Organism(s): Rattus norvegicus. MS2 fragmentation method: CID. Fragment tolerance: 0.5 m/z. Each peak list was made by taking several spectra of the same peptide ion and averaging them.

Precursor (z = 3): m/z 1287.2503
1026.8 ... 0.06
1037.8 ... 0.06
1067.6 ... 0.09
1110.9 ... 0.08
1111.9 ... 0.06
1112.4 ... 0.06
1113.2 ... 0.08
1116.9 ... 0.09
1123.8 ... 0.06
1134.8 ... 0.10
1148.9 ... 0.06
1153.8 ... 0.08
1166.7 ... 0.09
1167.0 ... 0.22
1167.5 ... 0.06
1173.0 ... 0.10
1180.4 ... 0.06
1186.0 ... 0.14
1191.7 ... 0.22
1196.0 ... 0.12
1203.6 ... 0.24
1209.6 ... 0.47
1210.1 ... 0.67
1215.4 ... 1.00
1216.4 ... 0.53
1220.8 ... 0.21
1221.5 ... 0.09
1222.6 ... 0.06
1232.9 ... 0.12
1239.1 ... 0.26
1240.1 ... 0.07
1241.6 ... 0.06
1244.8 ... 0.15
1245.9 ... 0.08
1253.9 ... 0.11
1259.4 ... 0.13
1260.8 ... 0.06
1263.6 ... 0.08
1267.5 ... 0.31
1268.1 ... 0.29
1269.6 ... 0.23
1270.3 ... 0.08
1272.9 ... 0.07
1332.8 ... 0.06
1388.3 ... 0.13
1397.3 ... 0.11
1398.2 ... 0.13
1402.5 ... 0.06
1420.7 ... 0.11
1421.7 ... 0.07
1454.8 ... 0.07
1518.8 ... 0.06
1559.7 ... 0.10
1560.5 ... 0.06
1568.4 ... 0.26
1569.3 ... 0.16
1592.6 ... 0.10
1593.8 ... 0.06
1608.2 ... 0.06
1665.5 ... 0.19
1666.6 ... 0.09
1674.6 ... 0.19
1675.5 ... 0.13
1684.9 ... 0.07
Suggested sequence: TDAPQPDVKDEEGKEEEKNKGDEEEEEEKLEEK (strong)
Calculated mass: 3858.7291 Da
Cleavages seen: 11 of 32
Source protein: Calnexin (Canx, P35565)
Location: 518-550
Protein's organism: Rattus norvegicus
Peaks accounted for:
1026.8 ... 0.06 = n/a
1037.8 ... 0.06 = n/a
1067.6 ... 0.09 = b10
1110.9 ... 0.08 = n/a
1111.9 ... 0.06 = n/a
1112.4 ... 0.06 = n/a
1113.2 ... 0.08 = n/a
1116.9 ... 0.09 = n/a
1123.8 ... 0.06 = n/a
1134.8 ... 0.10 = b20 2+
1148.9 ... 0.06 = n/a
1153.8 ... 0.08 = n/a
1166.7 ... 0.09 = n/a
1167.0 ... 0.22 = n/a
1167.5 ... 0.06 = n/a
1173.0 ... 0.10 = n/a
1180.4 ... 0.06 = n/a
1186.0 ... 0.14 = n/a
1191.7 ... 0.22 = y30 3+
1196.0 ... 0.12 = n/a
1203.6 ... 0.24 = n/a
1209.6 ... 0.47 = n/a
1210.1 ... 0.67 = n/a
1215.4 ... 1.00 = y31 3+
1216.4 ... 0.53 = n/a
1220.8 ... 0.21 = b22 2+
1221.5 ... 0.09 = n/a
1222.6 ... 0.06 = n/a
1232.9 ... 0.12 = n/a
1239.1 ... 0.26 = n/a
1240.1 ... 0.07 = n/a
1241.6 ... 0.06 = n/a
1244.8 ... 0.15 = n/a
1245.9 ... 0.08 = n/a
1253.9 ... 0.11 = y32 3+
1259.4 ... 0.13 = n/a
1260.8 ... 0.06 = n/a
1263.6 ... 0.08 = n/a
1267.5 ... 0.31 = n/a
1268.1 ... 0.29 = y21 2+
1269.6 ... 0.23 = n/a
1270.3 ... 0.08 = n/a
1272.9 ... 0.07 = n/a
1332.8 ... 0.06 = y22 2+
1388.3 ... 0.13 = n/a
1397.3 ... 0.11 = y23 2+
1398.2 ... 0.13 = n/a
1402.5 ... 0.06 = n/a
1420.7 ... 0.11 = y11
1421.7 ... 0.07 = y11 iso1
1454.8 ... 0.07 = y24 2+
1518.8 ... 0.06 = n/a
1559.7 ... 0.10 = n/a
1560.5 ... 0.06 = n/a
1568.4 ... 0.26 = y26 2+
1569.3 ... 0.16 = n/a
1592.6 ... 0.10 = y13
1593.8 ... 0.06 = n/a
1608.2 ... 0.06 = n/a
1665.5 ... 0.19 = n/a
1666.6 ... 0.09 = n/a
1674.6 ... 0.19 = y28 2+
1675.5 ... 0.13 = n/a
1684.9 ... 0.07 = n/a